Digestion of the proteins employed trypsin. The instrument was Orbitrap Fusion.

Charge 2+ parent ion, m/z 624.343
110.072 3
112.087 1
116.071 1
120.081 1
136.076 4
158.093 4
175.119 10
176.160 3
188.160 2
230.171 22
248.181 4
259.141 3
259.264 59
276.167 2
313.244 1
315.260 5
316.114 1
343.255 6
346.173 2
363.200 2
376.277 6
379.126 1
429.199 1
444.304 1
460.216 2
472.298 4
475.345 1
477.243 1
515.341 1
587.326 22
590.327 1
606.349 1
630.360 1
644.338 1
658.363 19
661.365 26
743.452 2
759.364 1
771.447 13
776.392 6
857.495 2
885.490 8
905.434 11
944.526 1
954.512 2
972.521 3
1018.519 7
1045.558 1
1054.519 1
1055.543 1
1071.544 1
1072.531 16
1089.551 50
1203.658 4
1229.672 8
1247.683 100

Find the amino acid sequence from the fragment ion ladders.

The precursor has m/z 624.343 and charge 2+, which gives a neutral mass of 1246.671 Da.

Series: y; read from: C-terminus; start: water plus a proton (19.018):
y1 175.119: +156.101 = R
y2 276.167: +101.048 = T
y3 363.200: +87.033 = S
y4 477.243: +114.043 = N
y5 590.327: +113.084 = L/I
y6 661.365: +71.038 = A
y7 776.392: +115.027 = D
y8 905.434: +129.042 = E
Final y -> MH+: 342.24 = L/I with the terminal +229.16

b series read N-terminus first; origin at a proton (1.007):
b1 343.255: +342.248 = L/I with the terminal +229.16
b2 472.298: +129.043 = E
b3 587.326: +115.028 = D
b4 658.363: +71.037 = A
b5 771.447: +113.084 = L/I
b6 885.490: +114.043 = N
b7 972.521: +87.031 = S
Subtract the last b ion from the whole peptide (MH+, less water): 257.15 = a mass that would fit R + T

Assigned peptide [+229.1629]-IEDALNSTR, theoretical mass 1246.672 Da. These steps cannot tell L from I.

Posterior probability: 0.99
Fragment assignments: 112.09 immonium R-NH3; 158.09 y1-NH3; 175.12 y1; 230.17 intact tag; 259.14 y2-NH3; 276.17 y2; 315.26 a1; 316.11 int(EDA); 343.26 b1; 346.17 y3-NH3; 363.20 y3; 429.20 int(EDAL); 444.30 a2; 460.22 y4-NH3; 472.30 b2; 477.24 y4; 587.33 b3; 590.33 y5; 644.34 y6-NH3; 658.36 b4; 661.37 y6; 743.45 a5; 759.36 y7-NH3; 771.45 b5; 776.39 y7; 857.50 a6; 885.49 b6; 905.43 y8; 944.53 a7; 954.51 b7-H2O; 972.52 b7; 1247.68 precursor